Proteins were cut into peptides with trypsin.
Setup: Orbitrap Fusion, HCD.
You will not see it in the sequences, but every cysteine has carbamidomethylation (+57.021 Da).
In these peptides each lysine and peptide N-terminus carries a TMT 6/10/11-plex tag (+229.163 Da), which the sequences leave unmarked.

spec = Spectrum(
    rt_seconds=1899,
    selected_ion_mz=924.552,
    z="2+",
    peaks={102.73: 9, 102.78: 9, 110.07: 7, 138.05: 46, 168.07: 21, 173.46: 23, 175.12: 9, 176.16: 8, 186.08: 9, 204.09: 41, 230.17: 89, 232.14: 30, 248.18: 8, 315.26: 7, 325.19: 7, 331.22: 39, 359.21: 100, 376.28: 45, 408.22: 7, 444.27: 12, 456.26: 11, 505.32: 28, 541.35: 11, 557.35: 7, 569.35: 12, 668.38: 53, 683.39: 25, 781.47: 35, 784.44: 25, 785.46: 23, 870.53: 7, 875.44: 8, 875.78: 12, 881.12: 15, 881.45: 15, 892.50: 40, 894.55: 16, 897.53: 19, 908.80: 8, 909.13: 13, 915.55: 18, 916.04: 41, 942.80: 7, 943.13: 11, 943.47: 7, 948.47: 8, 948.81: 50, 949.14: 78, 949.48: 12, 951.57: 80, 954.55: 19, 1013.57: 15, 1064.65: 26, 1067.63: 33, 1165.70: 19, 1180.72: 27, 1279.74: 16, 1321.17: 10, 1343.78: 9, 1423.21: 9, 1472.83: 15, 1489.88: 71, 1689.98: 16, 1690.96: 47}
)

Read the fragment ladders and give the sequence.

The neutral mass of the precursor (m/z 924.552, 2+) is 1847.089 Da.

In the y series, reading runs from the C-terminus and begins at water plus a proton (19.018):
y1 376.28: +357.26 = K(+229.16)
y2 505.32: +129.04 = E
y3 668.38: +163.06 = Y
y4 781.47: +113.09 = L/I
y5 894.55: +113.08 = L/I
y6 951.57: +57.02 = G
y7 1064.65: +113.08 = L/I
y8 1165.70: +101.05 = T
y9 1279.74: +114.04 = N
y11 1489.88: +210.14 = a gap that could be L/I + P
From the last y ion up to MH+: 358.22 = E with the terminal +229.16

b series (read from the N-terminus; start 1.007, a proton):
b1 359.21: +358.20 = E with the terminal +229.16
b2 456.26: +97.05 = P
b3 569.35: +113.09 = L/I
b4 683.39: +114.04 = N
b5 784.44: +101.05 = T
b6 897.53: +113.09 = L/I
b7 954.55: +57.02 = G
b8 1067.63: +113.08 = L/I
b9 1180.72: +113.09 = L/I
b10 1343.78: +163.06 = Y
b11 1472.83: +129.05 = E
Subtracting water and the last b ion from MH+: 357.26 = K(+229.16)

Peptide match EPLNTIGLIYEK; calc. mass 1847.081 Da. Caveat: nothing in these steps tells L from I.

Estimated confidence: very strong
Explained peaks:
m/z 230.17: intact tag
m/z 325.19: internal-PLN
m/z 331.22: a_1
m/z 359.21: b_1
m/z 376.28: y_1
m/z 456.26: b_2
m/z 505.32: y_2
m/z 541.35: a_3
m/z 569.35: b_3
m/z 668.38: y_3
m/z 683.39: b_4
m/z 781.47: y_4
m/z 784.44: b_5
m/z 894.55: y_5
m/z 897.53: b_6
m/z 915.55: precursor-H2O++
m/z 916.04: precursor-NH3++
m/z 951.57: y_6
m/z 954.55: b_7
m/z 1064.65: y_7
m/z 1067.63: b_8
m/z 1165.70: y_8
m/z 1180.72: b_9
m/z 1279.74: y_9
m/z 1343.78: b_10
m/z 1472.83: b_11
m/z 1489.88: y_11